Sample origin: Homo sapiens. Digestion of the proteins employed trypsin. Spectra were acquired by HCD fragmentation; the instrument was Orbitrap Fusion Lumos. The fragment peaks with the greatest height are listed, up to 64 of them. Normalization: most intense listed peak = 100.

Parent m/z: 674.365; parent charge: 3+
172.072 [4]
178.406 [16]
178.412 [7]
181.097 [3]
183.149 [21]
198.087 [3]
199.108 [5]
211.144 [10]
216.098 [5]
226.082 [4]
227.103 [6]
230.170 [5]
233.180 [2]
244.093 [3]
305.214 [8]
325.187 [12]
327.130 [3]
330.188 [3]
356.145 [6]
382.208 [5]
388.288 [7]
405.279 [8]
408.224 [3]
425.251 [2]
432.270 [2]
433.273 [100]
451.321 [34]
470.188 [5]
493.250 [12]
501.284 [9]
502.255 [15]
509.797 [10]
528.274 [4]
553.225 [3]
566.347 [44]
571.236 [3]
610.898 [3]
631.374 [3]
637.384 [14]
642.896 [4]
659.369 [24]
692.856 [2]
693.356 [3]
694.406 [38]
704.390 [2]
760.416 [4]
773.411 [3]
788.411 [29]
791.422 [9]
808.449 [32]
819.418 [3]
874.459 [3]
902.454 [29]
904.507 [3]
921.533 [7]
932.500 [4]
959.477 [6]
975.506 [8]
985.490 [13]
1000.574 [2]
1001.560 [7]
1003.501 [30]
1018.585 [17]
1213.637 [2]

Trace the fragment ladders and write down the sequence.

The neutral mass calculated from the precursor m/z 674.365 and charge 3+ is 2020.073 Da.

y ions, from the C-terminus, starting at water plus a proton (19.018):
y1 451.321: +432.303 = K(+304.21)
y2 566.347: +115.026 = D
y3 637.384: +71.037 = A
y4 694.406: +57.022 = G
y5 808.449: +114.043 = N
y6 921.533: +113.084 = L/I
y7 1018.585: +97.052 = P
From the end of the y ladder to the whole peptide (MH+): 1002.50 = an open gap

Start at 1.007 (a proton) and follow the b series from the N-terminus:
b1 433.273: +432.266 = Q with the terminal +304.21
b3 659.369: +226.096 = perhaps E + P (order unknown)
b4 788.411: +129.042 = E
b5 902.454: +114.043 = N
b6 1003.501: +101.047 = T
b8 1213.637: +210.136 = perhaps L/I + P (order unknown)

Together the steps give (tmtpro)-Q{226.096}ENTPLNGADK(tmtpro), with each open stretch written as its mass. L stands for leucine or isoleucine, which have the same mass.

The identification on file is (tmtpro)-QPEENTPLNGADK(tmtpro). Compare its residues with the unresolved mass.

The gap of 226.096 is PE, calculated 226.095.
Calculated mass 2020.072 Da; observed 2020.073 Da.

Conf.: confident
Ion assignments:
m/z 451.32: y1 +K(tmtpro)
m/z 566.35: y2 +D
m/z 637.38: y3 +A
m/z 694.41: y4 +G
m/z 808.45: y5 +N
m/z 921.53: y6 +L
m/z 1018.59: y7 +P
m/z 509.80: y7++
m/z 433.27: b1 +(tmtpro)-Q
m/z 659.37: b3 +PE
m/z 788.41: b4 +E
m/z 902.45: b5 +N
m/z 1003.50: b6 +T
m/z 1213.64: b8 +PL
m/z 791.42: y5-NH3
m/z 904.51: y6-NH3
m/z 1000.57: y7-H2O
m/z 1001.56: y7-NH3
m/z 501.28: y7-NH3++
m/z 985.49: b6-H2O
m/z 405.28: a1
m/z 631.37: a3
m/z 760.42: a4
m/z 874.46: a5
m/z 975.51: a6
m/z 172.07: int(NG)
m/z 181.10: int(TP-H2O)
m/z 183.15: int(PL-CO)
m/z 198.09: int(NT-H2O)
m/z 199.11: int(TP)
m/z 211.14: int(PL)
m/z 216.10: int(NT)
m/z 226.08: int(EN-H2O)
m/z 227.10: int(PE)
m/z 244.09: int(EN)
m/z 325.19: int(PLN)
m/z 356.15: int(PEE)
m/z 382.21: int(PLNG)
m/z 470.19: int(PEEN)
m/z 571.24: int(PEENT)
m/z 305.21: intact tag